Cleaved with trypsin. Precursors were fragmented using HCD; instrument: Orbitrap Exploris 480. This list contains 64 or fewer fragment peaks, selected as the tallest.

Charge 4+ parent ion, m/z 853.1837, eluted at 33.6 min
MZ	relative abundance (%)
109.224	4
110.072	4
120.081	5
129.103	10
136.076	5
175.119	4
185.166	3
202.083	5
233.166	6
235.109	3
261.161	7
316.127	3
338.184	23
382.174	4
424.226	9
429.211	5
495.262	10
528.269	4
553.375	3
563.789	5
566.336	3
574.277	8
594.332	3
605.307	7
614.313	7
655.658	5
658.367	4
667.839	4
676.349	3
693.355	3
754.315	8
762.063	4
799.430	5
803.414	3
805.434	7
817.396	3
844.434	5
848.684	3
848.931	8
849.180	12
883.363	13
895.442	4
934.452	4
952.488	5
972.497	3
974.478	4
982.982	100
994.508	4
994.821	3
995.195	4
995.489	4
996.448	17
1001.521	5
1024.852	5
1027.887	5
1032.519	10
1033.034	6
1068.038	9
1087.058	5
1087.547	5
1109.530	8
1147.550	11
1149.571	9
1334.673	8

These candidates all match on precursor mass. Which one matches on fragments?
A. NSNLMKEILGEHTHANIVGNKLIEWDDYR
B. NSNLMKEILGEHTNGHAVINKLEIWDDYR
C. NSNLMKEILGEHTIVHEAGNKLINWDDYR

NSNLMKEILGEHTHANIVGNKLIEWDDYR, listed as A. Matched b and y fragment ions: 16 for A, 14 for B and 9 for C.

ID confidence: 0.99
Ion assignments: {"175.119": "y1+", "338.184": "y2+", "754.315": "y5+", "883.363": "y6+", "996.448": "y7+", "1109.530": "y8+", "994.508": "y25+++", "202.083": "b2+", "316.127": "b3+", "429.211": "b4+", "817.396": "b7+", "895.442": "b16++", "1001.521": "b18++", "1087.058": "b20++", "805.434": "b22+++", "1024.852": "b27+++", "848.684": "p-H2O++++", "848.931": "p-NH3++++", "110.072": "imm. H", "136.076": "imm. Y", "849.180": "p-NH3++++ 13C"}
Probably co-isolated: LFYAVPSFQNPSGITYDEPTRR/3 at m/z 853.44, with b2+ 261.161, b3+ 424.226, b4+ 495.262, b5+ 594.332, y5+ 658.367